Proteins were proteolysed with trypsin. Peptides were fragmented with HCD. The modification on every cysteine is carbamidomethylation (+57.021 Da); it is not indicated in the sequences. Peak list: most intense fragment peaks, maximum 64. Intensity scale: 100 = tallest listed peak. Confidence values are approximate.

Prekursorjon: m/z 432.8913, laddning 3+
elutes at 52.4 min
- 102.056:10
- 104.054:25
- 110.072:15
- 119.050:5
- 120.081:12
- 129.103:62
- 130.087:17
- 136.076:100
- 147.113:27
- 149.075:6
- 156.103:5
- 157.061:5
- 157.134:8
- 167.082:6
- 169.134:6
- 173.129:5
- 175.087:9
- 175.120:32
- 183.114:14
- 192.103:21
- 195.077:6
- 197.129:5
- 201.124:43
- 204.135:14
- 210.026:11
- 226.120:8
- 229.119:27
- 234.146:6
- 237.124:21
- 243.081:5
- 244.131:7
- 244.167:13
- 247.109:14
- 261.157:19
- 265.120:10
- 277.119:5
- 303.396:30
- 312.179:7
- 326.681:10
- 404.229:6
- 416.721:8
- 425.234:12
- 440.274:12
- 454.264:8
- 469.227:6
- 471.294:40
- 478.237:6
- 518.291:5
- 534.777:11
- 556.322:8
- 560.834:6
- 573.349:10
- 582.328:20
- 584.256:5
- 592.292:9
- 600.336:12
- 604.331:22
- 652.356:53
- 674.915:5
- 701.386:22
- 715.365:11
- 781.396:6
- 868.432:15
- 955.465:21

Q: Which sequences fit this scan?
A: IDLSSEPDKHR [99%]

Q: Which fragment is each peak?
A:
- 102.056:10 imm(E)
- 104.054:25 n/a
- 110.072:15 imm(H)
- 119.050:5 n/a
- 120.081:12 n/a
- 129.103:62 n/a
- 130.087:17 n/a
- 136.076:100 n/a
- 147.113:27 n/a
- 149.075:6 n/a
- 156.103:5 n/a
- 157.061:5 n/a
- 157.134:8 n/a
- 167.082:6 n/a
- 169.134:6 n/a
- 173.129:5 n/a
- 175.087:9 n/a
- 175.120:32 y1
- 183.114:14 n/a
- 192.103:21 n/a
- 195.077:6 n/a
- 197.129:5 n/a
- 201.124:43 a2
- 204.135:14 n/a
- 210.026:11 n/a
- 226.120:8 n/a
- 229.119:27 b2
- 234.146:6 n/a
- 237.124:21 n/a
- 243.081:5 n/a
- 244.131:7 n/a
- 244.167:13 n/a
- 247.109:14 n/a
- 261.157:19 n/a
- 265.120:10 n/a
- 277.119:5 n/a
- 303.396:30 n/a
- 312.179:7 y2
- 326.681:10 y5^2
- 404.229:6 n/a
- 416.721:8 n/a
- 425.234:12 n/a
- 440.274:12 y3
- 454.264:8 n/a
- 469.227:6 y8-18^2
- 471.294:40 n/a
- 478.237:6 y8^2
- 518.291:5 n/a
- 534.777:11 y9^2
- 556.322:8 n/a
- 560.834:6 n/a
- 573.349:10 n/a
- 582.328:20 n/a
- 584.256:5 n/a
- 592.292:9 y10^2
- 600.336:12 n/a
- 604.331:22 n/a
- 652.356:53 y5
- 674.915:5 n/a
- 701.386:22 n/a
- 715.365:11 n/a
- 781.396:6 y6
- 868.432:15 y7
- 955.465:21 y8